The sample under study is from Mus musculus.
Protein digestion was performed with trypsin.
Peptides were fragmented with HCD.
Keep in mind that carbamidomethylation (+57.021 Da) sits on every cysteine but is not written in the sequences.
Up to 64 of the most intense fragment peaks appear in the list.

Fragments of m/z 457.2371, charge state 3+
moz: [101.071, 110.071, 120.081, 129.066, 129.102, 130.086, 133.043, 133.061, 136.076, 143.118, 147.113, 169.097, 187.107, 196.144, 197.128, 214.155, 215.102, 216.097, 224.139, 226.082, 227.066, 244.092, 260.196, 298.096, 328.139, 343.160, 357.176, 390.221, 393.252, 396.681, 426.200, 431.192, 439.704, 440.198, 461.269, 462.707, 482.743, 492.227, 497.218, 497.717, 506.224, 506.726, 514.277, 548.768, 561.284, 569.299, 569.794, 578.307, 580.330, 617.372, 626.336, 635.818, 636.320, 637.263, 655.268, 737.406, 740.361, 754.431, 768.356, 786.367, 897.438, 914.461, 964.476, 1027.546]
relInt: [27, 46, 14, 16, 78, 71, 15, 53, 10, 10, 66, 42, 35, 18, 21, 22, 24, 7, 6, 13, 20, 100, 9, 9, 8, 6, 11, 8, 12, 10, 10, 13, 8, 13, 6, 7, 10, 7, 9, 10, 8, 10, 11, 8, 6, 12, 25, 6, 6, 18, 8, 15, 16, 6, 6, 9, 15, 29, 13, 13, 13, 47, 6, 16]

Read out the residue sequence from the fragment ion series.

Precursor: m/z 457.2371; charge: 3+; neutral mass: 1368.689 Da.

y fragments, read from the C-terminus, starting with one water and one proton (19.018):
y1 147.113: +128.095 = K
y2 260.196: +113.083 = L/I
y4 461.269: +201.073 = a gap (could be N + S, in either order)
y5 617.372: +156.103 = R
y6 754.431: +137.059 = H
y7 914.461: +160.030 = C(+57.02)
y8 1027.546: +113.085 = L/I
Last y ion to whole peptide (MH+): 342.15 = residues not identified by this step

We read the b series from the N-terminus, starting from a proton (1.007):
b2 215.102: +214.095 = a gap (could be D + V, in either order)
b3 343.160: +128.058 = Q

Reading, N- to C-terminus: [214.095 Da]QLCHR[201.073 Da]LK (unresolved stretches are given as masses). Any L could be I.

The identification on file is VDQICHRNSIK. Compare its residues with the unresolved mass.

The gap of 214.095 is VD, calculated 214.095.
The gap of 201.073 is NS, calculated 201.075.
Calculated mass 1368.693 Da; observed 1368.689 Da.

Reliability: near certain
Peak labels: y1+ at 147.113; y2+ at 260.196; y4+ at 461.269; y5+ at 617.372; y6+ at 754.431; y7+ at 914.461; y8+ at 1027.546; y8++ at 514.277; y9++ at 578.307; y10++ at 635.818; b2+ at 215.102; b3+ at 343.160; y1-H2O+ at 129.102; y1-NH3+ at 130.086; y6-NH3+ at 737.406; y7-NH3+ at 897.438; y9-H2O++ at 569.299; y9-NH3++ at 569.794; a2+ at 187.107; internal DQI at 357.176; Q immonium at 101.071; H immonium at 110.071; C(cam) immonium at 133.043; y10++ 13C at 636.320